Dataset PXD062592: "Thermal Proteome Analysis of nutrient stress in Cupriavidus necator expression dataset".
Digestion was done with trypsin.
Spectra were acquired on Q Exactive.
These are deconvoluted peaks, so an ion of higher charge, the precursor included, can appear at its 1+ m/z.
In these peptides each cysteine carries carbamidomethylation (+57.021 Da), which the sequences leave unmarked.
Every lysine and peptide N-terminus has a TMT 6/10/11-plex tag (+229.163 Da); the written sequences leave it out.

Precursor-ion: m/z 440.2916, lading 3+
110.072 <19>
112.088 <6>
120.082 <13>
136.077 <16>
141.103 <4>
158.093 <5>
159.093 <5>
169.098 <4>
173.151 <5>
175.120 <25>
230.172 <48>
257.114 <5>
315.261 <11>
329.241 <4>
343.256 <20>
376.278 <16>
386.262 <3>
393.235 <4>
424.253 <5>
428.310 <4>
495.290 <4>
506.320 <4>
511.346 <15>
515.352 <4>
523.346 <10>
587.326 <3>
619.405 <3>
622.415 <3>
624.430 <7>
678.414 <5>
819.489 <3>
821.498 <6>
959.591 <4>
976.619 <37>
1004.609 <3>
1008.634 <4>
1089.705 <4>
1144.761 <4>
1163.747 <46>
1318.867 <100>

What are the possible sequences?
#1 LPALYKR | 95%

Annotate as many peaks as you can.
112.088 = imm R-NH3, 136.077 = imm Y, 158.093 = y_1-NH3, 175.120 = y_1, 230.172 = whole tag, 315.261 = a_1, 343.256 = b_1, 511.346 = b_3, 515.352 = y_2-NH3, 624.430 = b_4, 678.414 = y_3-NH3, 959.591 = y_6-NH3, 976.619 = y_6, 1144.761 = b_6, 1318.867 = precursor

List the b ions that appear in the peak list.
b1, b3, b4 and b6.